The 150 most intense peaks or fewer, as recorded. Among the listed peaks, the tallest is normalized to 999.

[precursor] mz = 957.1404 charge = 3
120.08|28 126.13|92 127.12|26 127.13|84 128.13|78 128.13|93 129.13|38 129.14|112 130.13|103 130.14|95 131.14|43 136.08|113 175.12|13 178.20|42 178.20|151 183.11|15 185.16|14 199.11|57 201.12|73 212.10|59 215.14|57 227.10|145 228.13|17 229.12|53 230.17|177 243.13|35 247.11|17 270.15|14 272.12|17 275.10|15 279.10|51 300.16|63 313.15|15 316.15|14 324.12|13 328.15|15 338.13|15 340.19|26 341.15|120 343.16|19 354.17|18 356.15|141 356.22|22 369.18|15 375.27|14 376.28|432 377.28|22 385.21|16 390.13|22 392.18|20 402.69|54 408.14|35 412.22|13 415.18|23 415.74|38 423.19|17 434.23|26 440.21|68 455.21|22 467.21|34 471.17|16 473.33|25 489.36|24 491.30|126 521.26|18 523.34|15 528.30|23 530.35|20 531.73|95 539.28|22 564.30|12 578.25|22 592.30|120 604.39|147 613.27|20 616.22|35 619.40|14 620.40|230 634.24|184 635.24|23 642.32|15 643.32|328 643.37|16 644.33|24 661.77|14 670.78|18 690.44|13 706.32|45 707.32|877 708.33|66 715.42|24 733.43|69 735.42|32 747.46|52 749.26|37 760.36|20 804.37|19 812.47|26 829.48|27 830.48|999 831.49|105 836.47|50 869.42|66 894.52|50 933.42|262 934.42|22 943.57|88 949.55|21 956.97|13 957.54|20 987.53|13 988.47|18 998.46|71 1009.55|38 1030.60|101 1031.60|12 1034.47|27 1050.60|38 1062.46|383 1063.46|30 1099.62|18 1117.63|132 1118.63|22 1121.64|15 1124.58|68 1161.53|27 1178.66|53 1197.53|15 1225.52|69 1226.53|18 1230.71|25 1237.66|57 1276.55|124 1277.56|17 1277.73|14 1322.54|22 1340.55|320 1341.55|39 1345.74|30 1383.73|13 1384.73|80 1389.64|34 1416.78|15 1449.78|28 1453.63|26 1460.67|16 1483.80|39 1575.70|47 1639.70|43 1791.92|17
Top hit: (tmt)-GM(ox)SADPEEYDLADLSSLPEIDK(tmt)
Probability correct: 0.99
Elemental formula: C118[13C]8H199N25[15N]2O46S; Error: +0.0 ppm; Backbone bonds with an ion: 20 of 21; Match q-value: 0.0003; Protein: NADPH--cytochrome P450 reductase (Por, P37040); Residues: 109-130; Protein's organism: Mus musculus; Neutral mass: 2868.399 Da; Residues the ladder does not order: G1-M2
Peak annotations: tag reporter at 126.13, tag reporter at 127.12, tag reporter at 127.13, tag reporter at 128.13, tag reporter at 128.13, tag reporter at 129.13, tag reporter at 129.14, tag reporter at 130.13, tag reporter at 130.14, tag reporter at 131.14, Y immonium at 136.08, internal LS-H2O at 183.11, internal PE-CO at 199.11, internal LS at 201.12, internal EI-CO at 215.14, internal PE at 227.10, internal DL at 229.12, whole tag at 230.17, internal EI at 243.13, internal YD at 279.10, internal DLA at 300.16, internal DLS at 316.15, internal PEE-H2O at 338.13, internal LPE at 340.19, internal PEE at 356.15, y1+ at 376.28, y1+ M+1 at 377.28, internal SSLP at 385.21, internal EYD-H2O at 390.13, internal YDL at 392.18, internal EYD at 408.14, internal DLAD at 415.18, y5++ at 415.74, b2+ at 434.23, internal PEID at 455.21, internal DPEE at 471.17, y2+ at 491.30, b3+ at 521.26, b4-CH4SO+ at 528.30, a4+ at 564.30, b4+ at 592.30, y3+ at 604.39, internal PEEYD at 634.24, internal PEEYD M+1 at 635.24, b5-CH4SO+ at 643.32, b5-CH4SO+ M+1 at 644.33, b5+ at 707.32, b5+ M+1 at 708.33, y4-H2O+ at 715.42, y4+ at 733.43, b6+ at 804.37, y5-H2O+ at 812.47, y5+ at 830.48, y5+ M+1 at 831.49, b7-CH4SO+ at 869.42, b7+ at 933.42, b7+ M+1 at 934.42, y6+ at 943.57, b8-CH4SO+ at 998.46, y7+ at 1030.60, y7+ M+1 at 1031.60, a8+ at 1034.47, b8+ at 1062.46, b8+ M+1 at 1063.46, y8-H2O+ at 1099.62, y8+ at 1117.63, y8+ M+1 at 1118.63, b9-CH4SO+ at 1161.53, a9+ at 1197.53, b9+ at 1225.52, b9+ M+1 at 1226.53, y9+ at 1230.71, b10-CH4SO+ at 1276.55, b10-CH4SO+ M+1 at 1277.56, b10-H2O+ at 1322.54, b10+ at 1340.55, b10+ M+1 at 1341.55, y10+ at 1345.74, b11-CH4SO+ at 1389.64, y11+ at 1416.78, b11+ at 1453.63, b12-CH4SO+ at 1460.67, b13-CH4SO+ at 1575.70, b13+ at 1639.70

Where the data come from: Species of origin: Mus musculus. Sample conditions: run type: fraction series; material: liver; genotype: Hlcs floxed; time: 24 h fasted; tmt mix: eGFP-injected control and iCre-injected Hlcs liver knockout; fraction: 15. Proteins were digested with trypsin. Fragmentation was carried out by HCD, with Orbitrap Fusion Lumos as the instrument.